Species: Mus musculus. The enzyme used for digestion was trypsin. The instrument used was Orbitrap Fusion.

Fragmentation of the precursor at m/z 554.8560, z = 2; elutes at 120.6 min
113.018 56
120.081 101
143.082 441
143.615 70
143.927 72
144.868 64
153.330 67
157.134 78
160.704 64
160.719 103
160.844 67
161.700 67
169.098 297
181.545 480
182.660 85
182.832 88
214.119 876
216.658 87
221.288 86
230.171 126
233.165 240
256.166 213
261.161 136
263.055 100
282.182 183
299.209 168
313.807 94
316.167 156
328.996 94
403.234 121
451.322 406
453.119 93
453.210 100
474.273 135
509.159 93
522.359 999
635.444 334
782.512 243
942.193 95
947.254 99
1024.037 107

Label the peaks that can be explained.
451.322 -> y1 | 522.359 -> y2 | 635.444 -> y3 | 782.512 -> y4 | 143.082 -> b2 | 214.119 -> b3 | 474.273 -> b5 | 233.165 -> internal LF-28 | 256.166 -> internal AAL | 261.161 -> internal LF | 403.234 -> internal AALF | 120.081 -> imm. F

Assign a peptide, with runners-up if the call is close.
* AAALFIAK[TMTpro] (0.99)

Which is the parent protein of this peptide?
Tubulin polyglutamylase complex subunit 1 (Tpgs1, Q99MS8), residues 291 to 298.